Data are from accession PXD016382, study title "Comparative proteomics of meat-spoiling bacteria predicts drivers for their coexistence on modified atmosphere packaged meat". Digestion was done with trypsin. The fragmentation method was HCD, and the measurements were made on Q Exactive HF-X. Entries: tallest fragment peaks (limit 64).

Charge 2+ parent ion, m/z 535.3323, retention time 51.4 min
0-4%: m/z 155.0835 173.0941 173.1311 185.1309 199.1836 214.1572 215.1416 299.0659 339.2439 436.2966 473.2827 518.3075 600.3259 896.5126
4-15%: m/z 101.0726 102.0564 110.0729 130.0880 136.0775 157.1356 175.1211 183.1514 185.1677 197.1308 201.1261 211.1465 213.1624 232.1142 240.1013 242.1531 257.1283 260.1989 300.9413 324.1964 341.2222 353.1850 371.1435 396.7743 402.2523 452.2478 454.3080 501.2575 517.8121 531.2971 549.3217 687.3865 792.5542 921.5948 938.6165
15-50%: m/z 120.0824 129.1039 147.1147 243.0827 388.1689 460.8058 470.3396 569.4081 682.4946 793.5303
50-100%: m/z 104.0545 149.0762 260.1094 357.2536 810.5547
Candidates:
- MQQIVLPIK 99%
Mods: none; Elemental formula: C49H88N12O12S; Calculated mass: 1068.6365 Da; Error: +12.6 ppm; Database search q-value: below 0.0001; Protein match: Integrase/recombinase plasmid associated, putative (C122C_0165, A0ABP2B524); Protein positions: 1-9
Fragment assignments: y1 +K = 147.1147 | y2 +I = 260.1989 | y3 +P = 357.2536 | y4 +L = 470.3396 | y5 +V = 569.4081 | y6 +I = 682.4946 | y7 +Q = 810.5547 | y8 +Q = 938.6165 | b2 +MQ = 260.1094 | b3 +Q = 388.1689 | b4 +I = 501.2575 | b5 +V = 600.3259 | y1-18 = 129.1039 | y1-17 = 130.0880 | y3-18 = 339.2439 | y7-17 = 793.5303 | y8-17 = 921.5948 | b2-17 = 243.0827 | b3-17 = 371.1435 | a2 = 232.1142 | int. LP-28 = 183.1514 | int. IV-28 = 185.1677 | int. LP = 211.1465 | int. IV = 213.1624 | int. QI-28 = 214.1572 | int. QI = 242.1531 | int. QQ = 257.1283 | int. QIV = 341.2222 | int. QIVL = 454.3080 | immonium Q = 101.0726 | immonium M = 104.0545